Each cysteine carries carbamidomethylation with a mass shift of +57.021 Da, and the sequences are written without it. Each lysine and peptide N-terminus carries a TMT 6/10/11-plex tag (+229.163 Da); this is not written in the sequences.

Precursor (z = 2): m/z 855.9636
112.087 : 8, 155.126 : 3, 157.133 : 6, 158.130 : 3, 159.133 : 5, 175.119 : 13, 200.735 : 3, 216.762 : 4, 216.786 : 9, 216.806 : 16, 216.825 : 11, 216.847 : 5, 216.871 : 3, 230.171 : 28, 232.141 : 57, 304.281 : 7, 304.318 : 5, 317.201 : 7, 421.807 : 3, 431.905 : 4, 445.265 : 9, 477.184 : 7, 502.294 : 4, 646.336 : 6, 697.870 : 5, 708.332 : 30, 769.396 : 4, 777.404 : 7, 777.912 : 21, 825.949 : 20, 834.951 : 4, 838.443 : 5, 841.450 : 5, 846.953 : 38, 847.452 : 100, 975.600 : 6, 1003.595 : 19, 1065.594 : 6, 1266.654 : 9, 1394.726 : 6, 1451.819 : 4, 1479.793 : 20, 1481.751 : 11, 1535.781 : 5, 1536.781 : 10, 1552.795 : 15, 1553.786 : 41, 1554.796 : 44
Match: SQSNKPSYEGR
ID confidence: 98%
Runners-up: nothing close
PTMs: only the fixed ones | Calculated mass: 1709.9102 Da | Mass error: +1.4 ppm | Intensity explained: 57% | Bond coverage: 6 of 10 | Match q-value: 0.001 | Species: Rattus norvegicus | Observed mass: 1709.913 Da | Order not fixed by the main ion series: S3-N4, P6-E9
Identified fragments: 175.119 y1 | 232.141 y2 | 708.332 y6 | 1065.594 y7 | 1266.654 y9 | 1394.726 y10 | 697.870 y10(2+) | 317.201 b1 | 445.265 b2 | 646.336 b4 | 1003.595 b5 | 502.294 b5(2+) | 1479.793 b9 | 1536.781 b10 | 975.600 a5 | 846.953 prec-H2O(2+) | 847.452 prec-NH3(2+) | 112.087 immonium R-NH3 | 230.171 cleaved tag

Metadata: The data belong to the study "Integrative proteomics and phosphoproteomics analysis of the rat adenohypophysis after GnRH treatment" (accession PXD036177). Sample from Rattus norvegicus. The sample: material: adenohypophysis; multiplexed conditions: negative control and GnRH (gonadorelin) treated. Digested with trypsin. The spectra come from Q Exactive HF, and fragmentation was by HCD.